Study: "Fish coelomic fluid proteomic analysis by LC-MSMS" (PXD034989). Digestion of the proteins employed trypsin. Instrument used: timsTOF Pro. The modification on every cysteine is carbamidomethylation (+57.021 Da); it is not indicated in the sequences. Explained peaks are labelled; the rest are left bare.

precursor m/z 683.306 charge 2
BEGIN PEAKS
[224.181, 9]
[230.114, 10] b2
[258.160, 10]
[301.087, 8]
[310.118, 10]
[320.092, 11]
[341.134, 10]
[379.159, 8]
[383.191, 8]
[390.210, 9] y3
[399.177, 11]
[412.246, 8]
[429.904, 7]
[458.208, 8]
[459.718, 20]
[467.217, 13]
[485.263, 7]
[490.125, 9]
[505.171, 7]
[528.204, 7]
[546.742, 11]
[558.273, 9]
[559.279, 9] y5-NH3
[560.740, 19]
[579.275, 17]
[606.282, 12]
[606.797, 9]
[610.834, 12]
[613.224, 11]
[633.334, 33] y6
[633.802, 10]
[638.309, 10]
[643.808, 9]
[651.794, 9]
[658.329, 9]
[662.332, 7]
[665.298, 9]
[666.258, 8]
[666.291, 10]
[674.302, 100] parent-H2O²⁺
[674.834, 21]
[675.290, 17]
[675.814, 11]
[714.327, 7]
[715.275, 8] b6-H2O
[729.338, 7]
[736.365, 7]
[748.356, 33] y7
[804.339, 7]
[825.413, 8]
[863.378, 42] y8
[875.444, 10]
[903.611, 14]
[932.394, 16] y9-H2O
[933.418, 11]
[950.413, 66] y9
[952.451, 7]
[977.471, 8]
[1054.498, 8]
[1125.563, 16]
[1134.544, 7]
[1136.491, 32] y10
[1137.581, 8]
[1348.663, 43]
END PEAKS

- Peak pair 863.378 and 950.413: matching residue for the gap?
  The interval measures 87.035 and matches serine (S), residue mass 87.032.

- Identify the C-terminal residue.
  Arginine, R.

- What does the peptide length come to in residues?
  12 residues in total.

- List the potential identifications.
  {"QTWSDDGSVSQR": "confident"}